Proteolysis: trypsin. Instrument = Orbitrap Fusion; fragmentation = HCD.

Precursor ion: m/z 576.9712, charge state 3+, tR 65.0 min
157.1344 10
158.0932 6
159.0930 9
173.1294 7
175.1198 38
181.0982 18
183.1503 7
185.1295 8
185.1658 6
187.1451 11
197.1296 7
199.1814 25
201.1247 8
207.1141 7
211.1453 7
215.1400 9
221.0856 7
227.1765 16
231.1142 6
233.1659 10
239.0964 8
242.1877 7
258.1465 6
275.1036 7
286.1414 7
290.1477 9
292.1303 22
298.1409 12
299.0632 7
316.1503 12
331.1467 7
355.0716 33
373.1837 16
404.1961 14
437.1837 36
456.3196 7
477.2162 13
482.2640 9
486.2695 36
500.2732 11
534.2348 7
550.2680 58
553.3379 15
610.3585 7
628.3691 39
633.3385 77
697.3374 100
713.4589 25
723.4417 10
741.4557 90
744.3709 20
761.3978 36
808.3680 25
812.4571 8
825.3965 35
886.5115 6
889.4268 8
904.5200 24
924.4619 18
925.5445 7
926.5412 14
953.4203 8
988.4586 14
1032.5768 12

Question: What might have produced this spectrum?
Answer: KITLN(deam)GIYQFIM(ox)DR
How sure: 95%

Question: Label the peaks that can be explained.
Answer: [(697.34, "y(5)"), (741.46, "b(7)"), (633.34, "y(5)-CH4SO"), (550.27, "y(4)"), (628.37, "b(6)"), (175.12, "y(1)"), (437.18, "y(3)"), (761.40, "y(6)-CH4SO"), (486.27, "y(4)-CH4SO"), (825.40, "y(6)"), (713.46, "a(7)"), (808.37, "y(6)-NH3"), (904.52, "b(8)"), (292.13, "YQ internal"), (744.37, "y(12)++"), (924.46, "y(7)-CH4SO"), (373.18, "y(3)-CH4SO"), (553.34, "b(5)-H2O"), (988.46, "y(7)"), (404.20, "y(6)-H2O++"), (1032.58, "b(9)"), (187.15, "IT-CO internal"), (723.44, "b(7)-H2O"), (215.14, "IT internal"), (290.15, "y(2)"), (242.19, "b(2)"), (286.14, "LN(deam)G internal"), (456.32, "b(4)"), (197.13, "IT-H2O internal"), (610.36, "b(6)-H2O"), (886.51, "b(8)-H2O"), (158.09, "y(1)-NH3")]

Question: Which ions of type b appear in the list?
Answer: b2, b4, b6, b7, b8 and b9.

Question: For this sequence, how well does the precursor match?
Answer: Since the calculated m/z is 576.9712, the error works out to +0.1 ppm.